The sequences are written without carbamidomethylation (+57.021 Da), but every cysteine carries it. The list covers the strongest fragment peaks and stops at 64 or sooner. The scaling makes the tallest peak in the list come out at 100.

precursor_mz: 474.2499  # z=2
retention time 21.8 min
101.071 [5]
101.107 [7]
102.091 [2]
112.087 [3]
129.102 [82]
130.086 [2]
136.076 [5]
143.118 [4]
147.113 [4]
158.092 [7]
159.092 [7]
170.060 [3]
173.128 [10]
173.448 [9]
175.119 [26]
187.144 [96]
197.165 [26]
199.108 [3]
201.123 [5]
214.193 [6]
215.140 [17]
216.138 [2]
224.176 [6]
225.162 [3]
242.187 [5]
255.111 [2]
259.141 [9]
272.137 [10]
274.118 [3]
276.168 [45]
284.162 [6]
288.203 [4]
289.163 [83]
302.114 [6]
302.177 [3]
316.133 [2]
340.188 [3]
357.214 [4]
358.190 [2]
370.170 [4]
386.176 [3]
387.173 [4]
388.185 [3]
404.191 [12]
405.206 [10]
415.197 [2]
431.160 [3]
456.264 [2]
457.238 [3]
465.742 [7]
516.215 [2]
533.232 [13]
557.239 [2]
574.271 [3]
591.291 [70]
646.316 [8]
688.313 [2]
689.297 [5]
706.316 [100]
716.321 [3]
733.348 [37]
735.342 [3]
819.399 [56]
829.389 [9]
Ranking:
* KIDWETR (99%)
Elemental formula: C42H66N12O13
Calculated mass: 946.4872 Da
Precursor error: -2.1 ppm
Share of listed intensity explained: 45%
Bond coverage: 6 of 6
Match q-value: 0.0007
From protein: N-acetyl sugar amidotransferase (HMPREF0397_1941, D5RFF6)
Residues: 35-41
Organism: Fusobacterium nucleatum
Ion assignments: {"y1": 175.12, "y2": 276.17, "y3": 405.21, "y4": 591.29, "y5": 706.32, "y6": 819.40, "b2": 242.19, "b3": 357.21, "y1-NH3": 158.09, "y2-NH3": 259.14, "y3-NH3": 388.19, "y4-NH3": 574.27, "y5-H2O": 688.31, "y5-NH3": 689.30, "b2-H2O": 224.18, "b2-NH3": 225.16, "b3-NH3": 340.19, "a1": 101.11, "a2": 214.19, "p-NH3²⁺": 465.74, "internal DW-CO": 274.12, "internal DW": 302.11, "internal IDW": 415.20, "internal DWE": 431.16, "Imm-R-NH3": 112.09, "Imm-W": 159.09}

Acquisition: Sample species: Fusobacterium nucleatum subsp. nucleatum ATCC 23726. Digestion enzyme: trypsin. Acquisition: HCD on Orbitrap Fusion.